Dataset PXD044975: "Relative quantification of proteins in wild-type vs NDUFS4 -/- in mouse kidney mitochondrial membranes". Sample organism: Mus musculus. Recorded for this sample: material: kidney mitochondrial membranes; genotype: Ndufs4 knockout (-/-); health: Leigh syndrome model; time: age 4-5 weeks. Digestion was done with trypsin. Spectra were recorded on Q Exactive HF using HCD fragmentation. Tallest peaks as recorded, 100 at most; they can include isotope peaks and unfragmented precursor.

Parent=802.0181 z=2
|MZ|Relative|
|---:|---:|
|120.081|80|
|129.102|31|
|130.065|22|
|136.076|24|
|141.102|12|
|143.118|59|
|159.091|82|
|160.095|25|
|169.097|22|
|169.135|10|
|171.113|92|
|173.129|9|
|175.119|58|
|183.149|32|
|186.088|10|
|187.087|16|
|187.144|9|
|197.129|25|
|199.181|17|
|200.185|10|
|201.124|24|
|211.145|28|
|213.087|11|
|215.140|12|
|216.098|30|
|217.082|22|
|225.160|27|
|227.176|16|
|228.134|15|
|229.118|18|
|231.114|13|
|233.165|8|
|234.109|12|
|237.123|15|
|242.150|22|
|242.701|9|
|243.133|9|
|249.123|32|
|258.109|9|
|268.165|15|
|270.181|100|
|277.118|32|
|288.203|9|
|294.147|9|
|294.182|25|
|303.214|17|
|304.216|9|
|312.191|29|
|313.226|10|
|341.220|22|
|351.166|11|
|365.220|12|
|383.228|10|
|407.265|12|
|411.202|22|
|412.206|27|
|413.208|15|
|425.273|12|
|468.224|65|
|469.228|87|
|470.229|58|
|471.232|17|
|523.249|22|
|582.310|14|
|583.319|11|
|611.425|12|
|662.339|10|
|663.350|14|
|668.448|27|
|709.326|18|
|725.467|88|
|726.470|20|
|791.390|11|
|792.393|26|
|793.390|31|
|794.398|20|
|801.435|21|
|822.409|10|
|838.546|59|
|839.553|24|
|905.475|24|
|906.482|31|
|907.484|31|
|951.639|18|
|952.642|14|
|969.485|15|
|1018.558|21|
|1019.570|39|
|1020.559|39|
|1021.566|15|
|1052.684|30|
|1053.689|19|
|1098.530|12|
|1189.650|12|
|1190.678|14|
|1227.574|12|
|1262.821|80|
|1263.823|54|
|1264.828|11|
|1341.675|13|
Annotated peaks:
175.119,y1 +R
288.203,y2 +L
611.425,y5 +PLL
668.448,y6 +G
725.467,y7 +G
838.546,y8 +L
951.639,y9 +I
1052.684,y10 +T
1262.821,y12 +PL
171.113,b2 +AV
270.181,b3 +V
341.220,b4 +A
143.118,a2
313.226,a4
228.134,int. LGG
268.165,int. VAP
294.182,int. PLT-H2O
312.191,int. PLT
383.228,int. APLT
425.273,int. PLTI
726.470,y7 13C
839.553,y8 13C
952.642,y9 13C
1053.689,y10 13C
1263.823,y12 13C
1264.828,y12 13C2
Proposed peptides: {"AVVAPLTILGGPLLLR": "firm"}
Mods: none
Explained intensity: 36%
From protein: Growth hormone-inducible transmembrane protein (Ghitm, Q91VC9)
Taxon: Mus musculus
Neutral mass: 1602.022 Da